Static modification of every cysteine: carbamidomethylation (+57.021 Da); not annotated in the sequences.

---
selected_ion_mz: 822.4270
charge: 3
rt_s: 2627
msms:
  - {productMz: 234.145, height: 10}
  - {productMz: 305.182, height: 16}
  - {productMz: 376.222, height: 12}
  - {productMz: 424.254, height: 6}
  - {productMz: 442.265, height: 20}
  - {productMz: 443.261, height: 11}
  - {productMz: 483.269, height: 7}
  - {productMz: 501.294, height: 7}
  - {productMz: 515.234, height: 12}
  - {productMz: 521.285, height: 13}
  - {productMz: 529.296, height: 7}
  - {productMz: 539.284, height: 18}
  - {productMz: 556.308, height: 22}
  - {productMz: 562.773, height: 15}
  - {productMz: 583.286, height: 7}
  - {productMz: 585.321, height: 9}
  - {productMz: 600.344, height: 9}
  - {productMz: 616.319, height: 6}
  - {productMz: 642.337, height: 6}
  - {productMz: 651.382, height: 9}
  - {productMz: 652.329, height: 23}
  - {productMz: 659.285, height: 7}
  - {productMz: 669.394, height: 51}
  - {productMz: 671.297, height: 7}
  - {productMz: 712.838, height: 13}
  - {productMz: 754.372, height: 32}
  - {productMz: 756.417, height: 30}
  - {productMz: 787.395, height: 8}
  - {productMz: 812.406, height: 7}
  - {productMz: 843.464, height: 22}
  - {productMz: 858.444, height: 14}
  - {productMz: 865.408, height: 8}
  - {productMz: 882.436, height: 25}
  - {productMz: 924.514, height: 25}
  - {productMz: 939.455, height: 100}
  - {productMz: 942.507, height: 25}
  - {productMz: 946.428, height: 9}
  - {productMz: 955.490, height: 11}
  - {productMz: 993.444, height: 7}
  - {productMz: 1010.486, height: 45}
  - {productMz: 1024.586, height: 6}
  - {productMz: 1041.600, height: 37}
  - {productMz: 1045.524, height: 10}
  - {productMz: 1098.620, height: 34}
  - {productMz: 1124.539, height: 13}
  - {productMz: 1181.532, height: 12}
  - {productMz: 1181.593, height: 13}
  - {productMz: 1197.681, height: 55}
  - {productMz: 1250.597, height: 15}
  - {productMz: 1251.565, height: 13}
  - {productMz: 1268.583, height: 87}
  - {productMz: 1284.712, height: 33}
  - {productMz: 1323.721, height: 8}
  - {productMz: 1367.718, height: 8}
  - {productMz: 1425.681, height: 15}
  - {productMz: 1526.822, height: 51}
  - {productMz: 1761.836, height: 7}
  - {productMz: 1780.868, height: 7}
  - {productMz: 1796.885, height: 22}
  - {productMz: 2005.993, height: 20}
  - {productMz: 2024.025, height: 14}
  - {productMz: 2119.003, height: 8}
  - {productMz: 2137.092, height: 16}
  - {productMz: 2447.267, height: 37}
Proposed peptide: AGSIINISSVVGVSGNAGQTNYAASK
Posterior probability: 0.99
Modified residues: none; Elemental formula: C104H173N31O38; Calculated monoisotopic mass: 2464.2558 Da; Precursor mass error: +1.4 ppm; Explained intensity: 78%; Cleavages seen: 20 of 25; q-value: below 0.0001; Order not shown by the fragments: A1-I4, T20-N21, S25-K26
Identified fragments:
234.145: y2
305.182: y3
376.222: y4
539.284: y5
754.372: y7
882.436: y8
939.455: y9
1010.486: y10
1124.539: y11
562.773: y11++
1181.532: y12
1268.583: y13
712.838: y15++
1796.885: y19
955.490: y20++
2024.025: y21
2137.092: y22
442.265: b5
556.308: b6
669.394: b7
756.417: b8
843.464: b9
942.507: b10
1041.600: b11
1098.620: b12
1197.681: b13
1284.712: b14
1526.822: b17
865.408: y8-NH3
993.444: y10-NH3
1250.597: y13-H2O
1251.565: y13-NH3
2005.993: y21-H2O
424.254: b5-H2O
651.382: b7-H2O
924.514: b10-H2O
1024.586: b11-NH3
1323.721: b15-H2O

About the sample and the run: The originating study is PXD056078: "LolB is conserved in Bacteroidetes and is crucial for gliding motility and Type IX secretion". Species sampled: Flavobacterium johnsoniae. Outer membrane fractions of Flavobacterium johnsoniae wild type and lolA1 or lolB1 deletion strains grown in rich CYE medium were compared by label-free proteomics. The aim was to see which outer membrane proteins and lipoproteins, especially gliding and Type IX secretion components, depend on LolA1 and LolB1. Proteins were cut into peptides with trypsin. Data acquired on timsTOF Pro.